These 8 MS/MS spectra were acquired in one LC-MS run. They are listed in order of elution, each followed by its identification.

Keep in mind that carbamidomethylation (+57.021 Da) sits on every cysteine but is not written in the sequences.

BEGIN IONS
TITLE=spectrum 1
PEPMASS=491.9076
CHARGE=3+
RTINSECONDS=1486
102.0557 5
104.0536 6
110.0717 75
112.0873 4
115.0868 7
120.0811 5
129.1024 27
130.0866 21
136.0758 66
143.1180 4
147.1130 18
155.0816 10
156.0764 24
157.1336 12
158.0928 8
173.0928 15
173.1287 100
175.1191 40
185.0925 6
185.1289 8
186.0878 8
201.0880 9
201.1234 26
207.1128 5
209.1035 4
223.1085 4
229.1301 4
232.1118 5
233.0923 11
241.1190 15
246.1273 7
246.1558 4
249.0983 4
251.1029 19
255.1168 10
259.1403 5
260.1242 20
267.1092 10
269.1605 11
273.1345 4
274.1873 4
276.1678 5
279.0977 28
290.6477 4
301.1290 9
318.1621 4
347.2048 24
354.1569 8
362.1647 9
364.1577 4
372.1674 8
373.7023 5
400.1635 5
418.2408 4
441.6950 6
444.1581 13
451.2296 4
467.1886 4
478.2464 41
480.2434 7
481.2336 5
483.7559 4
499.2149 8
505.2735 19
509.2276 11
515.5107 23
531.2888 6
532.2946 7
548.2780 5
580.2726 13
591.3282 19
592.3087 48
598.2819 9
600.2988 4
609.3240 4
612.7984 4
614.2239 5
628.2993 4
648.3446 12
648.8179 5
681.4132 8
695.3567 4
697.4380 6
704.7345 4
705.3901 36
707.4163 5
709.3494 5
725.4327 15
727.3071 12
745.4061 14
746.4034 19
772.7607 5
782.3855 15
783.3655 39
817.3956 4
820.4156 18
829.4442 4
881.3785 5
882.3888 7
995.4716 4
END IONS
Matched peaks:
175.1191: y_1+
276.1678: y_2+
347.2048: y_3+
478.2464: y_4+
591.3282: y_5+
648.3446: y_6+
745.4061: y_7+
185.1289: b_2+
451.2296: b_4+
580.2726: b_5+
727.3071: b_6+
364.1577: b_6++
881.3785: b_8+
158.0928: y_1-NH3+
259.1403: y_2-NH3+
157.1336: a_2+
467.1886: int. AEHE
102.0557: E immonium
104.0536: M immonium
110.0717: H immonium
112.0873: R-NH3 immonium
746.4034: y_7+ isotope
882.3888: b_8+ isotope
Interpretation: LAEHEM[Oxidation]PGLMATR with an M+2 precursor
Posterior probability: 0.99
Theoretical neutral mass: 1470.6959 Da

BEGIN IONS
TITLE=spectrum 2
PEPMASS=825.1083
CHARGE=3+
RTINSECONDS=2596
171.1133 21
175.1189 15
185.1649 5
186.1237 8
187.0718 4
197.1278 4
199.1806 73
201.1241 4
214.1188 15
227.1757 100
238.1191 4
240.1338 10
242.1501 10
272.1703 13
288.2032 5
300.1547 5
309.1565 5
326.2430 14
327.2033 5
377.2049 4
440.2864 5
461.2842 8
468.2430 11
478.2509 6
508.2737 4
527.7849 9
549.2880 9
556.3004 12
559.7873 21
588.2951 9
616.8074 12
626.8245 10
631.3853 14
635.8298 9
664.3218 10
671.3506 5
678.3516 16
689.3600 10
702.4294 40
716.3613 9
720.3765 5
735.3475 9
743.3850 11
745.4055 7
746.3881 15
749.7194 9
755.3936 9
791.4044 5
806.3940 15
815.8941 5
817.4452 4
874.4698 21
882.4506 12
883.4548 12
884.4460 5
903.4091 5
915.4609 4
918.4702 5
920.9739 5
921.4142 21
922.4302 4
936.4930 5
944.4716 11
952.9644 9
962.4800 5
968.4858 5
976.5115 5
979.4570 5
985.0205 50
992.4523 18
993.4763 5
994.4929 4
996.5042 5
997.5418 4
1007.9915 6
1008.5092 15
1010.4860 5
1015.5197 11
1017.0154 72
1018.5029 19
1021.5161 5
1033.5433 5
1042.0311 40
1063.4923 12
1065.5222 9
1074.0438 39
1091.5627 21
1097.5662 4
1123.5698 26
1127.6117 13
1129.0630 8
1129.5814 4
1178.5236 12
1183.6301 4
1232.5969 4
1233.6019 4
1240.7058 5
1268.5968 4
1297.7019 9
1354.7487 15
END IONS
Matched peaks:
461.2842: y_4+
631.3853: y_6+
702.4294: y_7+
817.4452: y_8+
874.4698: y_9+
1021.5161: y_10+
559.7873: y_11++
588.2951: y_12++
1232.5969: y_13+
616.8074: y_13++
968.4858: y_19++
1017.0154: y_20++
1074.0438: y_21++
716.3613: y_21+++
1123.5698: y_22++
227.1757: b_2+
326.2430: b_3+
440.2864: b_4+
1127.6117: b_10+
1240.7058: b_11+
1297.7019: b_12+
1354.7487: b_13+
527.7849: y_11-CH4SO++
936.4930: y_19-CH4SO++
985.0205: y_20-CH4SO++
1007.9915: y_20-H2O++
1008.5092: y_20-NH3++
1042.0311: y_21-CH4SO++
1065.5222: y_21-NH3++
791.4044: b_15-NH3++
199.1806: a_2+
171.1133: int. IG
186.1237: int. VN-CO
187.0718: int. DA
214.1188: int. VN
242.1501: int. AGL
300.1547: int. EIG
327.2033: int. LVN
1233.6019: y_13+ isotope
Interpretation: LLVNPTGRFEIGGPM[Oxidation]GDAGLTGRK with an M+1 precursor
Posterior probability: 0.99
Theoretical neutral mass: 2471.2955 Da

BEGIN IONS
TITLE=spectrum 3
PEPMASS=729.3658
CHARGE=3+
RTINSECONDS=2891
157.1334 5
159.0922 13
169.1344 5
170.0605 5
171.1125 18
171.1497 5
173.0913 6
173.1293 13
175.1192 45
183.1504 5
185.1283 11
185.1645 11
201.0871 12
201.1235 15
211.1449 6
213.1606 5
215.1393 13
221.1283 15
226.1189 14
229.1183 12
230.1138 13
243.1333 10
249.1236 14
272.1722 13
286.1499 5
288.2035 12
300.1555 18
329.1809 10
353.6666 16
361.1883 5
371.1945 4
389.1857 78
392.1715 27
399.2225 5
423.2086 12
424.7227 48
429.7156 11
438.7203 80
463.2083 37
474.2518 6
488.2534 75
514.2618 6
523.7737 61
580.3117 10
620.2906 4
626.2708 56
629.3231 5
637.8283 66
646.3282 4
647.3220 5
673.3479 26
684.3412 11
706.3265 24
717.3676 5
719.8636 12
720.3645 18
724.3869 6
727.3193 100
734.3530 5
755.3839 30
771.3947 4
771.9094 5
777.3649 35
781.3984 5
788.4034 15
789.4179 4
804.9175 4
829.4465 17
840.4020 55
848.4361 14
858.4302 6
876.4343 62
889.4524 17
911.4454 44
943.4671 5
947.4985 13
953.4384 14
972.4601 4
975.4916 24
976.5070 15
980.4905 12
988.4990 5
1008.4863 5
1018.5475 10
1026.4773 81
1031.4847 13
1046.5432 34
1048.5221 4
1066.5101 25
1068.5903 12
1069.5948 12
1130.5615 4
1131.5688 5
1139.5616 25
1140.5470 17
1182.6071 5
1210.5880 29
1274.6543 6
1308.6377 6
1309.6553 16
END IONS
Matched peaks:
175.1192: y_1+
392.1715: y_3+
463.2083: y_4+
626.2708: y_5+
727.3193: y_6+
840.4020: y_7+
911.4454: y_8+
1026.4773: y_9+
1139.5616: y_10+
1210.5880: y_11+
1309.6553: y_12+
286.1499: b_2+
423.2086: b_3+
706.3265: b_6+
353.6666: b_6++
777.3649: b_7+
389.1857: b_7++
876.4343: b_8+
438.7203: b_8++
975.4916: b_9+
488.2534: b_9++
1046.5432: b_10+
523.7737: b_10++
580.3117: b_11++
1274.6543: b_12+
637.8283: b_12++
673.3479: b_13++
646.3282: y_12-H2O++
858.4302: b_8-H2O+
429.7156: b_8-H2O++
848.4361: a_8+
1018.5475: a_10+
157.1334: int. AL-CO
171.1125: int. AV
185.1283: int. AL
201.1235: int. LD-CO
215.1393: int. LT
229.1183: int. LD
300.1555: int. ALD
371.1945: int. ALDA
399.2225: int. VALD
Interpretation: ERHPADAVVALDALTYAGCR with an M+1 precursor
Posterior probability: 0.99
Theoretical neutral mass: 2184.0746 Da

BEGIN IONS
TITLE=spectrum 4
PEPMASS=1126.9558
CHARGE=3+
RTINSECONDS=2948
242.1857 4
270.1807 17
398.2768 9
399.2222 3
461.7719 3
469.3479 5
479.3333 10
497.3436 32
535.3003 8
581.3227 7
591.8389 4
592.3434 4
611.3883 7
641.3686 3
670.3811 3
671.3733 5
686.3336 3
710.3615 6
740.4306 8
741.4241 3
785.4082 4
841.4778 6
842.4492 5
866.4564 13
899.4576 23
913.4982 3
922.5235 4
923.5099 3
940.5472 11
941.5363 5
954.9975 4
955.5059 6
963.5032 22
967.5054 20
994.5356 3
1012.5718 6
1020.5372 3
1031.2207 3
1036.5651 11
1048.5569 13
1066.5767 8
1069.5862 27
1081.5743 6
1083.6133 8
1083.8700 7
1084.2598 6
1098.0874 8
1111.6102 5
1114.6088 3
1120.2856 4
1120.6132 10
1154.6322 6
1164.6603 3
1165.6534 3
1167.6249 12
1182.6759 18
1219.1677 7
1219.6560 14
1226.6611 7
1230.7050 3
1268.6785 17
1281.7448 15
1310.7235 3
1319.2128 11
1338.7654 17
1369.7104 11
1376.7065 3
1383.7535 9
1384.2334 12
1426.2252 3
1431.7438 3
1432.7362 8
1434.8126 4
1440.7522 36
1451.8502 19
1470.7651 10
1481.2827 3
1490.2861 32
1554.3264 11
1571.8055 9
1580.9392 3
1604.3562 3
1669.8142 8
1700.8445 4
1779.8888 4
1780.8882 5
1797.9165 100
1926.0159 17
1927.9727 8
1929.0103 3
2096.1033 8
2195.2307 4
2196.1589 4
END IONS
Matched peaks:
581.3227: y_4+
710.3615: y_5+
866.4564: y_7+
967.5054: y_8+
1066.5767: y_9+
1167.6249: y_10+
1268.6785: y_11+
1369.7104: y_12+
1470.7651: y_13+
1571.8055: y_14+
1700.8445: y_15+
1797.9165: y_16+
899.4576: y_16++
1926.0159: y_17+
963.5032: y_17++
2096.1033: y_19+
1048.5569: y_19++
1098.0874: y_20++
1154.6322: y_21++
1219.1677: y_22++
1319.2128: y_24++
1383.7535: y_25++
1440.7522: y_26++
1490.2861: y_27++
1554.3264: y_28++
1036.5651: y_28+++
270.1807: b_3+
398.2768: b_4+
497.3436: b_5+
611.3883: b_6+
740.4306: b_7+
841.4778: b_8+
940.5472: b_9+
1069.5862: b_10+
535.3003: b_10++
1182.6759: b_11+
591.8389: b_11++
1281.7448: b_12+
641.3686: b_12++
1338.7654: b_13+
1451.8502: b_14+
1779.8888: y_16-H2O+
1780.8882: y_16-NH3+
954.9975: y_17-NH3++
1431.7438: y_26-H2O++
1481.2827: y_27-H2O++
479.3333: b_5-H2O+
922.5235: b_9-H2O+
923.5099: b_9-NH3+
461.7719: b_9-H2O++
1164.6603: b_11-H2O+
1165.6534: b_11-NH3+
1434.8126: b_14-NH3+
242.1857: a_3+
469.3479: a_5+
1120.2856: precursor-H2O+++
1120.6132: precursor-NH3+++
399.2222: int. EIVG
592.3434: b_11++ isotope
955.5059: y_17-NH3++ isotope
Interpretation: GIVKVNETVEIVGIKPETTTTTVTGVEMFRK with an M+2 precursor
Posterior probability: 0.99
Theoretical neutral mass: 3375.8323 Da

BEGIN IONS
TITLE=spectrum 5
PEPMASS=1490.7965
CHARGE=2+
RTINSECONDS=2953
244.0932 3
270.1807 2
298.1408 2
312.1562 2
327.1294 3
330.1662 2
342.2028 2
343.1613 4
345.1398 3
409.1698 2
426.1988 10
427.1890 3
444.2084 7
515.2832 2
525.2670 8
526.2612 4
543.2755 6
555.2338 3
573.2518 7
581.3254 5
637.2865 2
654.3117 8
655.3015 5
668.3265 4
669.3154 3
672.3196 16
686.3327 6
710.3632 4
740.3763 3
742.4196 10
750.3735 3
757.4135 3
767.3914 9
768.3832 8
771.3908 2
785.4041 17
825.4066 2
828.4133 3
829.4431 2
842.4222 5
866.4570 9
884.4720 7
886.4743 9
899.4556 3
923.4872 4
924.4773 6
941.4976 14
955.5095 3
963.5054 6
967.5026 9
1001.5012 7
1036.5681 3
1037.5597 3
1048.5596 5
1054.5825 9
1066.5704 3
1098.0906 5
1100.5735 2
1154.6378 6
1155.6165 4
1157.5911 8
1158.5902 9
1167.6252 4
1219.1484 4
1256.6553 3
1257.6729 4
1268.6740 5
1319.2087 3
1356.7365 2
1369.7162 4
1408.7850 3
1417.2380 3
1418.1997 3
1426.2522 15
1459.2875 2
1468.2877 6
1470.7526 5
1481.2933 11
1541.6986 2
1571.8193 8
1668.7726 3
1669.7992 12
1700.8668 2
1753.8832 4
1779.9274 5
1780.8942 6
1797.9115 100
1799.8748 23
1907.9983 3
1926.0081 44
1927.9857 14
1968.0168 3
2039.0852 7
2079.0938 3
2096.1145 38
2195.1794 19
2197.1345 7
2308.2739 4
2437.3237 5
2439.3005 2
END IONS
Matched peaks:
581.3254: y_4+
710.3632: y_5+
866.4570: y_7+
967.5026: y_8+
1066.5704: y_9+
1167.6252: y_10+
1268.6740: y_11+
1369.7162: y_12+
1470.7526: y_13+
1571.8193: y_14+
1700.8668: y_15+
1797.9115: y_16+
899.4556: y_16++
1926.0081: y_17+
963.5054: y_17++
2039.0852: y_18+
2096.1145: y_19+
1048.5596: y_19++
2195.1794: y_20+
1098.0906: y_20++
2308.2739: y_21+
1154.6378: y_21++
2437.3237: y_22+
1219.1484: y_22++
1319.2087: y_24++
343.1613: b_3+
444.2084: b_4+
543.2755: b_5+
672.3196: b_6+
785.4041: b_7+
884.4720: b_8+
941.4976: b_9+
1054.5825: b_10+
1408.7850: b_13+
1417.2380: b_26++
842.4222: y_15-NH3++
1780.8942: y_16-NH3+
1907.9983: y_17-H2O+
2079.0938: y_19-NH3+
426.1988: b_4-H2O+
427.1890: b_4-NH3+
525.2670: b_5-H2O+
654.3117: b_6-H2O+
655.3015: b_6-NH3+
767.3914: b_7-H2O+
768.3832: b_7-NH3+
923.4872: b_9-H2O+
924.4773: b_9-NH3+
1036.5681: b_10-H2O+
1037.5597: b_10-NH3+
1256.6553: b_24-H2O++
515.2832: a_5+
757.4135: a_7+
1481.2933: precursor-H2O++
244.0932: int. NE
270.1807: int. IVG
312.1562: int. ETV-H2O
327.1294: int. NET-H2O
330.1662: int. ETV
342.2028: int. VEI
345.1398: int. NET
Interpretation: VNETVEIVGIKPETTTTTVTGVEMFRK with an M+1 precursor
Posterior probability: 0.99
Theoretical neutral mass: 2978.5634 Da

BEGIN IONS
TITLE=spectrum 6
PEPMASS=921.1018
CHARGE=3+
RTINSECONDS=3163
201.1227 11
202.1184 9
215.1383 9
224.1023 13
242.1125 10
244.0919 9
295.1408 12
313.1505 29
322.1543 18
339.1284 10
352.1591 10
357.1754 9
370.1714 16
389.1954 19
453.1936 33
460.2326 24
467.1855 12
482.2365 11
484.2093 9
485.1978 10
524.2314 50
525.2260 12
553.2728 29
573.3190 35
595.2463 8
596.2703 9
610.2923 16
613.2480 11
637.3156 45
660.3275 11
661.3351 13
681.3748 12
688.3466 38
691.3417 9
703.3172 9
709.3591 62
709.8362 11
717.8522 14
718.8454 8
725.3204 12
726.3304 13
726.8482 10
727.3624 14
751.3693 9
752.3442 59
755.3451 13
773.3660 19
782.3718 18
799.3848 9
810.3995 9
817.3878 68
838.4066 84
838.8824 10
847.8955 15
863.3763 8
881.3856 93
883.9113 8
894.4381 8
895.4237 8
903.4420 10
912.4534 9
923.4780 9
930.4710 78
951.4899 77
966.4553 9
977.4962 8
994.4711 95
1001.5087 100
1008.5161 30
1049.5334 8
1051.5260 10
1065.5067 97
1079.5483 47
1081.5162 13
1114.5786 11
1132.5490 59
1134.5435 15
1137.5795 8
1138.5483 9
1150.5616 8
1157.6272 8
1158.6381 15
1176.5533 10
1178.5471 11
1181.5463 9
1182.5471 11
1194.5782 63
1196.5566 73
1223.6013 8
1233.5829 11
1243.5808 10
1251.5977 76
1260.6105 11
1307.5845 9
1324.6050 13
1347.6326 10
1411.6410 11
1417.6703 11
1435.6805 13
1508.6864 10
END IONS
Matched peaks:
322.1543: y_2+
453.1936: y_3+
524.2314: y_4+
637.3156: y_5+
752.3442: y_6+
881.3856: y_7+
994.4711: y_8+
1065.5067: y_9+
1196.5566: y_10+
1324.6050: y_11+
1411.6410: y_12+
1508.6864: y_13+
201.1227: b_2+
482.2365: b_5+
553.2728: b_6+
610.2923: b_7+
709.3591: b_8+
838.4066: b_9+
951.4899: b_10+
1008.5161: b_11+
1079.5483: b_12+
1194.5782: b_13+
1251.5977: b_14+
1435.6805: b_16+
782.3718: b_17++
847.8955: b_18++
389.1954: y_3-CH4SO+
460.2326: y_4-CH4SO+
573.3190: y_5-CH4SO+
688.3466: y_6-CH4SO+
817.3878: y_7-CH4SO+
863.3763: y_7-H2O+
930.4710: y_8-CH4SO+
1001.5087: y_9-CH4SO+
1132.5490: y_10-CH4SO+
1178.5471: y_10-H2O+
1260.6105: y_11-CH4SO+
1307.5845: y_11-NH3+
1347.6326: y_12-CH4SO+
1176.5533: b_13-H2O+
1233.5829: b_14-H2O+
1417.6703: b_16-H2O+
773.3660: b_17-H2O++
838.8824: b_18-H2O++
1223.6013: a_14+
224.1023: int. GPS-H2O
242.1125: int. GPS
244.0919: int. GAD
295.1408: int. PSQ-H2O
313.1505: int. PSQ
357.1754: int. AGVE
370.1714: int. GPSQ
Interpretation: LSGSHAGVEIGADGPSQMALEDLAMM[Oxidation]R with an M+2 precursor
Posterior probability: 0.90
Lower-ranked matches: LSGSHAGVEIGADGPSQMALEDLAM[Oxidation]MR with an M+2 precursor, probability 0.05
Theoretical neutral mass: 2758.2724 Da

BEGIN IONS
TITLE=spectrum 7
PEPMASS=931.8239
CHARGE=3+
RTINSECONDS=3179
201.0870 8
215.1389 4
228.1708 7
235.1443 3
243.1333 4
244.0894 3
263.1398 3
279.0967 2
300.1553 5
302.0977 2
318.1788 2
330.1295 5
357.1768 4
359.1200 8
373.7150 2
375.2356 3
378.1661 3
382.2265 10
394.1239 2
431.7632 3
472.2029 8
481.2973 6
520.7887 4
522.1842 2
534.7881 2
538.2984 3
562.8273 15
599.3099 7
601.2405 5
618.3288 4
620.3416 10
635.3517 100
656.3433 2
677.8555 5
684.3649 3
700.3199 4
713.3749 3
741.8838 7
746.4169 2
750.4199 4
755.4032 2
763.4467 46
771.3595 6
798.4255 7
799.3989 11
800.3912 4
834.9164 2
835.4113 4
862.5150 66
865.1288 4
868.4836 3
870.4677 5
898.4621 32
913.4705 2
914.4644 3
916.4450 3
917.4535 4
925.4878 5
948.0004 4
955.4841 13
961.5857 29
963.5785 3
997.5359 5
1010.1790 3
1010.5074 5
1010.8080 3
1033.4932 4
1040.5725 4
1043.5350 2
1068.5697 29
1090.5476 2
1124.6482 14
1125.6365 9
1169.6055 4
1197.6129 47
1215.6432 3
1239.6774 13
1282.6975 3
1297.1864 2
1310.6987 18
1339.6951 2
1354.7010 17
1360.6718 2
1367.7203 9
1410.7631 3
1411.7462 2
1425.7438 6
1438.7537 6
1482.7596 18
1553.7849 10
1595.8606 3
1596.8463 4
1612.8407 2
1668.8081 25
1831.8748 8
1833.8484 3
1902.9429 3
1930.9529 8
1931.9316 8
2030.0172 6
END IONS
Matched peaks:
375.2356: y_3+
538.2984: y_4+
635.3517: y_5+
318.1788: y_5++
763.4467: y_6+
382.2265: y_6++
862.5150: y_7+
431.7632: y_7++
961.5857: y_8+
481.2973: y_8++
1124.6482: y_9+
562.8273: y_9++
1239.6774: y_10+
620.3416: y_10++
1354.7010: y_11+
677.8555: y_11++
1425.7438: y_12+
713.3749: y_12++
1482.7596: y_13+
741.8838: y_13++
798.4255: y_14++
948.0004: y_17++
997.5359: y_18++
201.0870: b_2+
330.1295: b_3+
799.3989: b_7+
898.4621: b_8+
955.4841: b_9+
1068.5697: b_10+
534.7881: b_10++
1197.6129: b_11+
599.3099: b_11++
1310.6987: b_12+
1367.7203: b_13+
684.3649: b_13++
1438.7537: b_14+
1553.7849: b_15+
1668.8081: b_16+
834.9164: b_16++
1831.8748: b_17+
916.4450: b_17++
1930.9529: b_18+
2030.0172: b_19+
618.3288: y_5-NH3+
746.4169: y_6-NH3+
373.7150: y_6-NH3++
870.4677: a_8+
1040.5725: a_10+
1282.6975: a_12+
1410.7631: a_14+
1902.9429: a_18+
925.4878: precursor-H2O+++
215.1389: int. LE-CO
228.1708: int. VK
235.1443: int. YV-CO
243.1333: int. LE
263.1398: int. YV
279.0967: int. DY
300.1553: int. GLE
302.0977: int. ADD
357.1768: int. LGAD
359.1200: int. GADD
378.1661: int. DYV
394.1239: int. DDY
835.4113: b_16++ isotope
Interpretation: AEEVDRVVGLELGADDYVVKPYSLR with an M+1 precursor
Posterior probability: 0.99
Theoretical neutral mass: 2791.4392 Da

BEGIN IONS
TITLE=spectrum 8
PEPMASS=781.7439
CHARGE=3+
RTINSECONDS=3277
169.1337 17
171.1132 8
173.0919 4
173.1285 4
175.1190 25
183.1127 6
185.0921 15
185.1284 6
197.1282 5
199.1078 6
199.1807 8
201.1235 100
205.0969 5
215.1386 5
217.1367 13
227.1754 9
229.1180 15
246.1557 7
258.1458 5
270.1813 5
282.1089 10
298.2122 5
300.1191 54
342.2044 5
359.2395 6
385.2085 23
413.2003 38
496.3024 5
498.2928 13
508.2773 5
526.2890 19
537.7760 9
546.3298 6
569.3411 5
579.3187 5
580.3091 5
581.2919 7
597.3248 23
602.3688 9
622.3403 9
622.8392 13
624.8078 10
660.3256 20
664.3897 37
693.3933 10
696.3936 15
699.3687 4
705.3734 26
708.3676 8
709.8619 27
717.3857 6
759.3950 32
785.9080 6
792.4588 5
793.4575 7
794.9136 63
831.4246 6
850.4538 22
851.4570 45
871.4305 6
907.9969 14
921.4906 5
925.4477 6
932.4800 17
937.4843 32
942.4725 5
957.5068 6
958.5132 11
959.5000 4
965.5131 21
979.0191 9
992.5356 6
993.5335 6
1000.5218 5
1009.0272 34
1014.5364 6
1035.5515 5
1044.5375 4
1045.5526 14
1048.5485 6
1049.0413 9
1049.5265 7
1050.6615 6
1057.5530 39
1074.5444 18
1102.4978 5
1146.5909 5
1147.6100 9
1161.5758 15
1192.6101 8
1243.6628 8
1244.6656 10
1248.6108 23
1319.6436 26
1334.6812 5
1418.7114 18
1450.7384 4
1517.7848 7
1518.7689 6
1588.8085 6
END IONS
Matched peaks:
175.1190: y_1+
246.1557: y_2+
359.2395: y_3+
496.3024: y_4+
664.3897: y_6+
850.4538: y_8+
937.4843: y_9+
1074.5444: y_10+
537.7760: y_10++
1161.5758: y_11+
581.2919: y_11++
1248.6108: y_12+
624.8078: y_12++
1319.6436: y_13+
660.3256: y_13++
1418.7114: y_14+
709.8619: y_14++
1517.7848: y_15+
759.3950: y_15++
1588.8085: y_16+
794.9136: y_16++
851.4570: y_17++
907.9969: y_18++
965.5131: y_19++
1009.0272: y_20++
1057.5530: y_21++
705.3734: y_21+++
229.1180: b_2+
413.2003: b_4+
1049.0413: b_21++
785.9080: y_16-H2O++
1000.5218: y_20-NH3++
1048.5485: y_21-H2O++
201.1235: a_2+
385.2085: a_4+
171.1132: int. AV
185.0921: int. PS
185.1284: int. LA
199.1807: int. LL-CO
227.1754: int. LL
258.1458: int. VAS
270.1813: int. AVV
282.1089: int. PSD-H2O
298.2122: int. LLA
300.1191: int. PSD
342.2044: int. DLL
526.2890: int. PSDLL
597.3248: int. PSDLLA
Interpretation: DIPSDLLAVVASSHSGEPAHLAR with an M+1 precursor
Posterior probability: 0.99
Theoretical neutral mass: 2341.2026 Da

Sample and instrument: This sample is of Frankia alni ACN14a origin. The sample: strain: ACN14a. The sample was digested using trypsin. Measured on Q Exactive.